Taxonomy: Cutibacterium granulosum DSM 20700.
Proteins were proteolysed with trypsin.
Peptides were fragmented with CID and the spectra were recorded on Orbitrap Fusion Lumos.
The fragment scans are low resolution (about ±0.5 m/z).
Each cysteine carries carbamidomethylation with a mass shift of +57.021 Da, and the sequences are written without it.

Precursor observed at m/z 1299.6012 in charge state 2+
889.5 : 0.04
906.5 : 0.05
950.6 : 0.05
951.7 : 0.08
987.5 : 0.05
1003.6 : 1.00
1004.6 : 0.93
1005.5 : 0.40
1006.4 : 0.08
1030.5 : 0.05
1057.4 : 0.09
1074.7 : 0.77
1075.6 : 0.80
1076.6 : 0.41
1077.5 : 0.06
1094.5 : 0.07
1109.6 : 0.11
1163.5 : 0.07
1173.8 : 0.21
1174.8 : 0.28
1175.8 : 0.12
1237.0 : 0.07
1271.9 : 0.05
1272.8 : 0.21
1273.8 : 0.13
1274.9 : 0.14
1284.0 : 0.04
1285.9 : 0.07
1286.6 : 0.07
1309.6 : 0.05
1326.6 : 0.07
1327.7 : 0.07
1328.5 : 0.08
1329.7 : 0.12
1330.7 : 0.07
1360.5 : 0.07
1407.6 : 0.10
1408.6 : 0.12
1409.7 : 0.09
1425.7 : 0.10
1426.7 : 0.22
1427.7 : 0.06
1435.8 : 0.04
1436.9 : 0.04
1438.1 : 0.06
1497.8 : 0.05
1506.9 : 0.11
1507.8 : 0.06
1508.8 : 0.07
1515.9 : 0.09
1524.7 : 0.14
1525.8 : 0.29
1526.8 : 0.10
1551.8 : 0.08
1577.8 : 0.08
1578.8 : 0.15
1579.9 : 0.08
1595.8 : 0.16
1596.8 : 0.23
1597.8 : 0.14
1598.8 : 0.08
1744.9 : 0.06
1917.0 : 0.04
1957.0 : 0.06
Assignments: 906.5 y9, 1003.6 y10, 1074.7 y11, 1173.8 y12, 1272.8 y13, 1435.8 y14, 1174.8 y22²⁺, 1163.5 b10, 1326.6 b11, 1425.7 b12, 1524.7 b13, 1595.8 b14, 889.5 y9-NH3, 1030.5 b9-H2O, 1309.6 b11-NH3, 1407.6 b12-H2O, 1577.8 b14-H2O, 1273.8 y13 isotope, 1436.9 y14 isotope
ID: SYVDAFSDYDYVVAPSGSCVAAVR
Est. probability: 90%
PTMs: only the fixed ones
Calculated mass: 2597.1744 Da
Error: +5.2 ppm
Intensity explained: 36%
Cleavages seen: 7 of 23
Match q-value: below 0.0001